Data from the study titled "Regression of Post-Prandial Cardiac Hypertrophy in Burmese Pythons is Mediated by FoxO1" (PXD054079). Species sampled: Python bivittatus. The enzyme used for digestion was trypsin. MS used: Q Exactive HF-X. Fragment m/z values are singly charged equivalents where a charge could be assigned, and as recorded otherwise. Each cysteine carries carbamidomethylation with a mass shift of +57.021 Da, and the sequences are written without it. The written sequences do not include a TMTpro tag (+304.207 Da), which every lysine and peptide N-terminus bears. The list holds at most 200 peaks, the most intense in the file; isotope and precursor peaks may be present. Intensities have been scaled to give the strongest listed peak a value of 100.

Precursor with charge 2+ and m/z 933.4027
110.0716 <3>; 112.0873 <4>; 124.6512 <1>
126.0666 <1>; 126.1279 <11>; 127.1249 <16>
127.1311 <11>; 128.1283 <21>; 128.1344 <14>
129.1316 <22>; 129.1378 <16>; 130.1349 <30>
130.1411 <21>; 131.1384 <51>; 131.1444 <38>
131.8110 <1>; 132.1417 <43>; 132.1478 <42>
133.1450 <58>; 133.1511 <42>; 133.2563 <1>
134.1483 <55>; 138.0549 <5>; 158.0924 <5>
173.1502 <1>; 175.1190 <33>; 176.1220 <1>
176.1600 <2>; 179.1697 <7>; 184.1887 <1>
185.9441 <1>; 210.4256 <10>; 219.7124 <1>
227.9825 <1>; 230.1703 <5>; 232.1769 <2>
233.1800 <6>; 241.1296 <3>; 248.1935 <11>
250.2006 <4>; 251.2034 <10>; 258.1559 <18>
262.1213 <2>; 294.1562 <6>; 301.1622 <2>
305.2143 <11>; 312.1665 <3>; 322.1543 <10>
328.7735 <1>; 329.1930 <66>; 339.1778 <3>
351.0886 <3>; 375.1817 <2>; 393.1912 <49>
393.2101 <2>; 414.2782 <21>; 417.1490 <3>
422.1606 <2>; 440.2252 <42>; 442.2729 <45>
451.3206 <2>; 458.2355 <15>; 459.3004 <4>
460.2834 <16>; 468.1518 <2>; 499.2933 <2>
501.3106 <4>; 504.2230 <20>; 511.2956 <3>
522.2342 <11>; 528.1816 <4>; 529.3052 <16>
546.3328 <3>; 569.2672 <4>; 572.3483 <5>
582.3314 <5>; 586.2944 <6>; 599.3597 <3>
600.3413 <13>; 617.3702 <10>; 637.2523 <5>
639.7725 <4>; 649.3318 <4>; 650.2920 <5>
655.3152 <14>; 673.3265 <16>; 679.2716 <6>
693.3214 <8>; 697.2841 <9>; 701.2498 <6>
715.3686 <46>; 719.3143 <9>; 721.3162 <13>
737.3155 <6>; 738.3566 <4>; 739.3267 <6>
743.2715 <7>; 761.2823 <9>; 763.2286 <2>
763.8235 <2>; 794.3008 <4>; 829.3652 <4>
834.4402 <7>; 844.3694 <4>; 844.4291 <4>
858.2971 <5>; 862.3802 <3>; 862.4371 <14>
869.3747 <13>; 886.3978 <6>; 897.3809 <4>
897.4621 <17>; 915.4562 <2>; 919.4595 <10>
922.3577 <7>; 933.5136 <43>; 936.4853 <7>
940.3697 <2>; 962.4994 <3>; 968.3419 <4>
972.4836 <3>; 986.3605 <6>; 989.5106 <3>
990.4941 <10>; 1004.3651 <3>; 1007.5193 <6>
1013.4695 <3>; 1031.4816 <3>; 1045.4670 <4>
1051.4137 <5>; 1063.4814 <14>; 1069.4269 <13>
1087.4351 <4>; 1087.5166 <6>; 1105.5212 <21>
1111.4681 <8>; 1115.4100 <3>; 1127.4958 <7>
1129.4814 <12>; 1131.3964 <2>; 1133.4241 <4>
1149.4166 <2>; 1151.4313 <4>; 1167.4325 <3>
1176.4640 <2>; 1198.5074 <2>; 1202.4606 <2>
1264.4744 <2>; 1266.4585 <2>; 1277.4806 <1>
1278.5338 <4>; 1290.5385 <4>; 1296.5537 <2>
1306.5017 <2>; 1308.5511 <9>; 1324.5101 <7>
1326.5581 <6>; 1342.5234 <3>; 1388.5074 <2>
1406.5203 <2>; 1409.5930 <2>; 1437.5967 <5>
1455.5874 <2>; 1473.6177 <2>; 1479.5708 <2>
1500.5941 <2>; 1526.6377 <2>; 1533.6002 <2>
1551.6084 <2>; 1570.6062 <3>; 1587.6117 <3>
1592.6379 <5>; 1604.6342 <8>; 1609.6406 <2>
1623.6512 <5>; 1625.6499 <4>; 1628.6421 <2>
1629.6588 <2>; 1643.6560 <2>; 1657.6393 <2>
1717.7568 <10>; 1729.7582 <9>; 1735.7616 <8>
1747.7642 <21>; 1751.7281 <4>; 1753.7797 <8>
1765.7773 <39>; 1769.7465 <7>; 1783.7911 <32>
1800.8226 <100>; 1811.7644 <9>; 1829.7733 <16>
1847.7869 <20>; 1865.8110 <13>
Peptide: HSADFGADSQEAM(ox)R with an aluminium ion in place of three protons (+23.958 Da); the site is not settled
Confidence in the match: strong
Alternative assignments: none
From protein: Myoglobin (MB, A0A9F2N9H4)
Residues: 120-133
Neutral mass: 1864.791 Da
Annotated peaks: immonium H (110.0716), immonium R-NH3 (112.0873), reporter (126.1279), reporter (127.1249), reporter (127.1311), reporter (128.1283), reporter (128.1344), reporter (129.1316), reporter (129.1378), reporter (130.1349), reporter (130.1411), reporter (131.1384), reporter (131.1444), reporter (132.1417), reporter (132.1478), reporter (133.1450), reporter (133.1511), reporter (134.1483), y1-NH3+ (158.0924), y1+ (175.1190), y1+ iso1 (176.1220), y2-CH4SO+ (258.1559), whole tag (305.2143), y2+ (322.1543), y3-CH4SO+ (329.1930), y3-H2O+ (375.1817), y3+ (393.1912), a1+ (414.2782), b1+ (442.2729), y4-CH4SO+ (458.2355), a2+ (501.3106), y4-H2O+ (504.2230), b2-H2O+ (511.2956), y4+ (522.2342), b2+ (529.3052), a3+ (572.3483), b3-H2O+ (582.3314), y5-CH4SO+ (586.2944), b3+ (600.3413), y5+ (650.2920), y6-CH4SO+ (673.3265), b4+ (715.3686), y6-H2O+ (719.3143), b12-H2O++ (763.8235), a5+ (834.4402), b5-H2O+ (844.4291), y7-H2O+ (858.2971), b5+ (862.4371), b6+ (919.4595), y9-CH4SO+ (940.3697), a7+ (962.4994), b7-H2O+ (972.4836), y9-H2O+ (986.3605), b7+ (990.4941), y9+ (1004.3651), y10-CH4SO+ (1087.4351), b8-H2O+ (1111.4681), b8+ (1129.4814), y10-H2O+ (1133.4241), y10+ (1151.4313), b9-H2O+ (1198.5074), y11-CH4SO+ (1202.4606), y11+ (1266.4585), b10-H2O+ (1326.5581), y13-H2O+ (1406.5203), b11+ (1473.6177), b12-H2O+ (1526.6377)